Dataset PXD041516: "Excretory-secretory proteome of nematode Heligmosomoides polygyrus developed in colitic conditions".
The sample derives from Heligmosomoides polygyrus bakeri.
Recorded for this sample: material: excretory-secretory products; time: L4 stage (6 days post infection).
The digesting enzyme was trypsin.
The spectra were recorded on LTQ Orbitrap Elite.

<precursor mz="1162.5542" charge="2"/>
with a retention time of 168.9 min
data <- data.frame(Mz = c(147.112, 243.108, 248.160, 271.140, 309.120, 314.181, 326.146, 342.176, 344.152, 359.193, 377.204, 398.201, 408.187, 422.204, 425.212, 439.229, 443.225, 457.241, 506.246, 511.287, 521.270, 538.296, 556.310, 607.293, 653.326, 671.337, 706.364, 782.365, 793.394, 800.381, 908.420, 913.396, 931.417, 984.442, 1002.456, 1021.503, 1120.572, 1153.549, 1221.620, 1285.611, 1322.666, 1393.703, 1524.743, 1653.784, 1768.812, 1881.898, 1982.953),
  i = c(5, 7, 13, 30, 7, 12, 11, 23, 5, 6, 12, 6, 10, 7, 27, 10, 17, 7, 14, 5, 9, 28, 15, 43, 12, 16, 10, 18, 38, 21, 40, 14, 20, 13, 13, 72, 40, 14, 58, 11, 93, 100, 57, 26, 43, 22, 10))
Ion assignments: y1 (147.112), y2 (248.160), y3 (377.204), y4 (506.246), y5 (607.293), y6 (706.364), y7 (793.394), y8 (908.420), y9 (1021.503), y10 (1120.572), y11 (1221.620), y12 (1322.666), y13 (1393.703), y14 (1524.743), y15 (1653.784), y16 (1768.812), y17 (1881.898), y18 (1982.953), b3 (271.140), b4 (342.176), b5 (443.225), b6 (556.310), b7 (671.337), b8 (800.381), b9 (931.417), b10 (1002.456), y3-H2O (359.193), b5-H2O (425.212), b6-H2O (538.296), b7-H2O (653.326), b8-H2O (782.365), b10-H2O (984.442), b13-H2O (1285.611), a4 (314.181), parent-H2O^2 (1153.549), int. GNA (243.108)
Sequence: VGNATLDEMATTVLDSVTEETK, good, 90%
Calculated mass: 2323.1101 Da
Precursor mass error: -7.0 ppm
Explained intensity: 92%
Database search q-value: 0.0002
Protein: Piwi domain-containing protein (HPBE_LOCUS10154, A0A183FQV4)
Location: 78-99
Protein's organism: Heligmosomoides polygyrus
Measured neutral mass: 2323.094 Da
Specificity: one end was not made by the enzyme
Stretches of unproven order: V1-N3